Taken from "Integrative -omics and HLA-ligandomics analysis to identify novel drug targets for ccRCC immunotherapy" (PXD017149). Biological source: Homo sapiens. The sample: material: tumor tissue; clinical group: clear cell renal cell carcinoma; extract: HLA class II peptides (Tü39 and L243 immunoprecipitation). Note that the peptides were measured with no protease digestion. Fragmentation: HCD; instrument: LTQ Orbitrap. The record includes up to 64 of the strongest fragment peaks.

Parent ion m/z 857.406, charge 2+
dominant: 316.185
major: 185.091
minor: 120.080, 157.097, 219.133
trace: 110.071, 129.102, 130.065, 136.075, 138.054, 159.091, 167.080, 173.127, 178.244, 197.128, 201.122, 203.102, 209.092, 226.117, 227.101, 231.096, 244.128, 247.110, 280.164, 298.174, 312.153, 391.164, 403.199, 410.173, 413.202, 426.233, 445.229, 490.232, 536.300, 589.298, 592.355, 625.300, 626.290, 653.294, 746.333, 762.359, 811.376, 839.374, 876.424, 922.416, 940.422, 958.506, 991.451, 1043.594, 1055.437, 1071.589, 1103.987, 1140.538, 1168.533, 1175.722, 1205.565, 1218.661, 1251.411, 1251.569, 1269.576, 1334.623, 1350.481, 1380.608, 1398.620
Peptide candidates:
- DKM[Oxidation]VYWTDITEPSI, probability 0.99
Calculated monoisotopic mass: 1712.7967 Da
Explained intensity: 76%
Bond coverage: 11 of 13
Species: Homo sapiens
Neutral mass: 1712.797 Da
Order not fixed by the main ion series: D1-K2, S13-I14
Peak identities:
- 136.075: imm Y
- 157.097: int. PS-CO
- 159.091: imm W
- 167.080: int. PS-H2O
- 185.091: int. PS
- 201.122: y2-H2O
- 203.102: int. TE-CO
- 219.133: y2
- 226.117: b2-H2O
- 227.101: b2-NH3
- 231.096: int. TE
- 244.128: b2
- 247.110: int. M[Oxidation]V
- 298.174: y3-H2O
- 316.185: y3
- 391.164: b3
- 410.173: int. M[Oxidation]VY
- 426.233: b4-CH4SO
- 445.229: y4
- 490.232: b4
- 589.298: b5-CH4SO
- 625.300: a5
- 626.290: b10-H2O++
- 653.294: b5
- 811.376: a6
- 839.374: b6
- 876.424: b7-CH4SO
- 922.416: b7-H2O
- 940.422: b7
- 991.451: b8-CH4SO
- 1055.437: b8
- 1140.538: a9
- 1168.533: b9
- 1251.569: b10-H2O
- 1269.576: b10
- 1334.623: b11-CH4SO
- 1380.608: b11-H2O
- 1398.620: b11